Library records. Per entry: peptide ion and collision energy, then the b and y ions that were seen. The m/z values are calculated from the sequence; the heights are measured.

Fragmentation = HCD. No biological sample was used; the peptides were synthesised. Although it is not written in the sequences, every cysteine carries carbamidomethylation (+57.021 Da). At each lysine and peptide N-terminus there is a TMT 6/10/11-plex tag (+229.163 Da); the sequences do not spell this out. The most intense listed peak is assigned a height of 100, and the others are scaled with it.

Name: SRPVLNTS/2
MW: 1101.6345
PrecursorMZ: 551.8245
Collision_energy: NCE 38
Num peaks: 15
106.050 11 y1
207.098 52 y2
317.202 8 b1
321.140 6 y3
335.216 31 b4++
391.758 30 b5++
448.779 100 b6++
473.303 22 b2
499.303 41 b7++
570.356 5 b3
630.346 9 y6
669.424 16 b4
782.509 20 b5
786.447 8 y7
896.552 30 b6

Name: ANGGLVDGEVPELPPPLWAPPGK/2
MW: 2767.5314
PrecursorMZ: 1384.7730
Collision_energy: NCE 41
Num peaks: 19
301.207 9 b1
376.276 12 y1
415.250 9 b2
433.297 12 y2
472.272 6 b3
529.293 18 b4
530.350 42 y3
627.403 100 y4
642.377 29 b5
698.440 13 y5
741.446 17 b6
856.473 36 b7
913.494 9 b8
1014.554 14 y17++
1042.537 43 b9
1141.605 16 b10
1191.709 2 y9
1288.761 2 y10
1367.700 6 b12

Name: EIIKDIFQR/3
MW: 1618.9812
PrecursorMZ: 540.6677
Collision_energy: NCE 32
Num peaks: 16
175.119 14 y1
303.178 1 y2
359.213 5 b1
450.246 2 y3
471.823 4 b4++
472.297 3 b2
518.311 2 y6++
529.337 100 b5++
563.330 37 y4
574.853 4 y7++
585.381 4 b3
585.879 33 b6++
631.395 10 y8++
659.413 27 b7++
678.357 2 y5
723.442 30 b8++

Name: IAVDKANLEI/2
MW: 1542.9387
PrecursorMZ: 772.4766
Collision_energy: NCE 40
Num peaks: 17
261.145 1 y2
343.254 92 b1
414.291 73 b2
493.326 25 b5++
513.360 30 b3
528.845 21 b6++
585.866 92 b7++
628.387 100 b4
642.408 23 b8++
706.929 26 b9++
916.567 22 y6
985.645 3 b5
1031.593 8 y7
1056.682 1 b6
1130.662 6 y8
1170.725 1 b7
1201.699 13 y9

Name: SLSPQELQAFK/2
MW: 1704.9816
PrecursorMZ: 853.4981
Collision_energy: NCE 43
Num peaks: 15
317.202 100 b1
376.276 44 y1
430.286 60 b2
517.318 62 b3
523.344 29 y2
594.381 27 y3
614.371 2 b4
722.440 9 y4
742.430 12 b5
835.524 6 y5
871.472 23 b6
964.567 3 y6
984.556 6 b7
1112.615 3 b8
1189.678 4 y8

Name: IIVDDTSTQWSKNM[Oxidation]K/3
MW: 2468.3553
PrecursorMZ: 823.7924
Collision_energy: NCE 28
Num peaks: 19
343.254 100 b1
376.276 43 y1
456.338 62 b2
555.407 29 b3
634.365 5 y6++
637.354 10 y3
670.434 48 b4
785.461 57 b5
842.958 10 y10++
886.508 14 b6
900.472 5 y11++
917.012 10 b12++
973.540 10 b7
974.033 10 b13++
1007.519 5 y13++
1064.061 5 y14++
1074.588 10 b8
1081.644 5 y5
1202.647 14 b9

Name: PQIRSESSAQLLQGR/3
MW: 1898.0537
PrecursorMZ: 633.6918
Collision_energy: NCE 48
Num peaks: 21
175.119 100 y1
232.140 35 y2
360.199 33 y3
362.737 14 b4++
455.282 100 b2
470.774 10 b6++
473.283 34 y4
514.290 10 b7++
557.806 34 b8++
568.366 33 b3
586.367 23 y5
593.325 28 b9++
657.354 43 b10++
714.426 11 y6
785.463 11 y7
862.978 4 b14++
872.495 14 y8
959.527 14 y9
1175.601 14 y11
1185.642 5 b9
1313.701 4 b10